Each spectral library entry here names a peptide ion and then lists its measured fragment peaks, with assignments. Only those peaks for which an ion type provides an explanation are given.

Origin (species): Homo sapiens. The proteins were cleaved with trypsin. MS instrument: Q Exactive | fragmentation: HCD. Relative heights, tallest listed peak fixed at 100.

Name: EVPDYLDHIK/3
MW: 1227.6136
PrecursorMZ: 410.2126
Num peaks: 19
110.072 42 imm H
129.103 39 y1-18
130.087 32 y1-17
136.076 51 imm Y
147.114 45 y1
201.124 100 a2
211.109 17 b2-18
260.197 14 y2
334.176 40 y8(3+)
366.178 22 internal-LDH
376.153 17 internal-PDY
397.258 26 y3
500.761 21 y8(2+)
512.282 22 y4
604.265 14 b5
625.370 26 y5
741.325 18 internal-PDYLDH
788.433 28 y6
903.463 34 y7
Certainty: firm